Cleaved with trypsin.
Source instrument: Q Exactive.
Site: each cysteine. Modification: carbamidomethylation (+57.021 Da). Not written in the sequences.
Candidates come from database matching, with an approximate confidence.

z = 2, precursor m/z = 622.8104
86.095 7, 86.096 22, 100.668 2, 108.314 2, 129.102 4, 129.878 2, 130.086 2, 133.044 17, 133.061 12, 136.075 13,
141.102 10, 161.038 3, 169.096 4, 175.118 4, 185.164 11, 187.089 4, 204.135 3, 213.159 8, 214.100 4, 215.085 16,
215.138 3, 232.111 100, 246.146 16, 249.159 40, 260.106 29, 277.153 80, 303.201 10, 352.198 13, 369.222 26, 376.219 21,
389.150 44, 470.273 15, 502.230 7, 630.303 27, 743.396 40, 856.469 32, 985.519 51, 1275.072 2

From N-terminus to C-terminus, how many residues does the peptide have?
Its length is 10 residues.

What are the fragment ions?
{"175.118": "y1 +R", "369.222": "y3 +PP", "470.273": "y4 +T", "630.303": "y5 +C", "743.396": "y6 +L", "856.469": "y7 +I", "985.519": "y8 +E", "260.106": "b2 +CV", "389.150": "b3 +E", "502.230": "b4 +I", "352.198": "y3-NH3", "133.044": "a1", "232.111": "a2", "86.096": "immonium L/I"}

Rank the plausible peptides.
CVEILCTPPR (confident)

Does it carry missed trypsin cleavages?
Count: 0.

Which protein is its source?
Complement factor H (Cfh, P06909), residues 205 to 214.